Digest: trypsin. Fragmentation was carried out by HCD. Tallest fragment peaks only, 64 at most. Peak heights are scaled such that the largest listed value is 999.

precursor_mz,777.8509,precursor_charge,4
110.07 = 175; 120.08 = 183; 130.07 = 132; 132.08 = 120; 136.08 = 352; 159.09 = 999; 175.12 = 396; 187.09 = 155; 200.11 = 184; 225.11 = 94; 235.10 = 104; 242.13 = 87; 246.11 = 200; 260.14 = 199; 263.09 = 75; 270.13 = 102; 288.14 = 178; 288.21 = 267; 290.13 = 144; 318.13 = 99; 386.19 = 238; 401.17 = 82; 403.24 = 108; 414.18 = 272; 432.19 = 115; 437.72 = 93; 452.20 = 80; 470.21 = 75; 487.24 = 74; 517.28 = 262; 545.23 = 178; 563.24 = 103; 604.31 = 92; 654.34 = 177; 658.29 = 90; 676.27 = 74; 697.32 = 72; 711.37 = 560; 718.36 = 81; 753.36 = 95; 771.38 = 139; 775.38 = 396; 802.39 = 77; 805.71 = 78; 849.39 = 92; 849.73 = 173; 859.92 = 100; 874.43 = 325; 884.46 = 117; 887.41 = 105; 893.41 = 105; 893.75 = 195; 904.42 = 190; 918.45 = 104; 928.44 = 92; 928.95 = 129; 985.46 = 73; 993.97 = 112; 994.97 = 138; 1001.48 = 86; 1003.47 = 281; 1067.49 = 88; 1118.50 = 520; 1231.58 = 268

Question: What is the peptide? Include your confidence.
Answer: SGTWMMTGNGVMHN(+0.98)GTTILDEYGHNLDR
Conf.: near certain
Alternative assignments: n/a

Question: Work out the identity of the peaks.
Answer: y1 (175.12) | y3 (403.24) | y4 (517.28) | y5 (654.34) | y6 (711.37) | y7 (874.43) | y7++ (437.72) | y8 (1003.47) | y9 (1118.50) | y10 (1231.58) | y14++ (802.39) | y15++ (859.92) | y16++ (928.44) | y17++ (993.97) | y22+++ (805.71) | y23+++ (849.39) | b3 (246.11) | b4 (432.19) | b5 (563.24) | y8-H2O (985.46) | b4-H2O (414.18) | b5-H2O (545.23) | b6-H2O (676.27) | internal MM-CO (235.10) | internal TW-CO (260.14) | internal MM (263.09) | internal TW-H2O (270.13) | internal TW (288.14) | internal WM-CO (290.13) | internal WM (318.13) | immonium H (110.07) | immonium Y (136.08) | immonium W (159.09) | y23+++ iso1 (849.73)

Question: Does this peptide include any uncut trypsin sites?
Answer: No missed cleavages.

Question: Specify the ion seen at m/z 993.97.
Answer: The identity of the m/z 993.97 peak is y17++: the last 17 residues (MHNGTTILDEYGHNLDR), charge 2+.

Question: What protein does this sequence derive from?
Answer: Neuralized-like protein 4 (NEURL4, Q96JN8), residues 604 to 631.

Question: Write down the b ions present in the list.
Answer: b3, b4 and b5.